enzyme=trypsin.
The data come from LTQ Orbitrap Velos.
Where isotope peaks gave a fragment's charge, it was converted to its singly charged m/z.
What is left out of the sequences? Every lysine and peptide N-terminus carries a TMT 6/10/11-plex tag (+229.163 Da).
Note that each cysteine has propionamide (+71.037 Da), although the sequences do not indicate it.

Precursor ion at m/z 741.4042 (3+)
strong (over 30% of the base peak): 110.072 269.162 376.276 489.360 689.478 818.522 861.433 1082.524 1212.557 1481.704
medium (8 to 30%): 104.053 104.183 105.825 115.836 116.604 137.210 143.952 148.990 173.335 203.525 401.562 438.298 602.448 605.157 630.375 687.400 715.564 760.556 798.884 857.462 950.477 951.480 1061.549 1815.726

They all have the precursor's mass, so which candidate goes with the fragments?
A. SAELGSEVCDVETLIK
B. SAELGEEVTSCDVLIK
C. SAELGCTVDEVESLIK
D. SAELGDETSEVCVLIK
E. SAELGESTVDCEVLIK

C, which is SAELGCTVDEVESLIK.

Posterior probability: 0.99
Fragment annotation: 376.276 = y(1); 489.360 = y(2); 602.448 = y(3); 689.478 = y(4); 818.522 = y(5); 630.375 = b(4); 687.400 = b(5); 861.433 = b(6); 1061.549 = b(8)